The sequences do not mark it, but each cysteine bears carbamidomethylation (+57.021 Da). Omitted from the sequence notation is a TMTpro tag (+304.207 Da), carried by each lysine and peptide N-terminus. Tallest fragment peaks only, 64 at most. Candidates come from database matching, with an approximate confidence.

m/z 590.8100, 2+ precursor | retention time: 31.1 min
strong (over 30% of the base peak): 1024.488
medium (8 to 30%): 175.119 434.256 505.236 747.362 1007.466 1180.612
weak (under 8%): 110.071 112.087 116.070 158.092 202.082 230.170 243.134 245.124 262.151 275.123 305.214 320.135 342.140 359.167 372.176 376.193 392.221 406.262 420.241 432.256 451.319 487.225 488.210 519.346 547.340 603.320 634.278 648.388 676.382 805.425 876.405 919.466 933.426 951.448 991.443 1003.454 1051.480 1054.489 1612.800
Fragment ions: imm(R-NH3) (112.087), y1-NH3 (158.092), y1 (175.119), y2-NH3 (245.124), y2 (262.151), whole tag (305.214), y3-NH3 (359.167), internal IEE (372.176), y3 (376.193), a1 (406.262), b1 (434.256), y4-H2O (487.225), y4-NH3 (488.210), y4 (505.236), a2 (519.346), b2 (547.340), y5 (634.278), a3 (648.388), b3 (676.382), y6 (747.362), b4 (805.425), b5 (919.466), prec (1180.612)
Putative peptide: EIEENSR [99%]
Molecular formula: C42[13C]7H82N12[15N]2O19 | Theoretical neutral mass: 1179.6056 Da | Intensity explained: 40% | Cleavages seen: 6 of 6 | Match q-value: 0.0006 | Precursor neutral mass: 1179.605 Da | Order not shown by the fragments: none

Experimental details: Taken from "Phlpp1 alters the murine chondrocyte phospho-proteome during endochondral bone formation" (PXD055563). Sample species: Mus musculus. The sample: material: chondrocytes; extract: total protein (unenriched); fraction: 05. Proteolysis: trypsin. For these measurements the instrument was Orbitrap Fusion Lumos.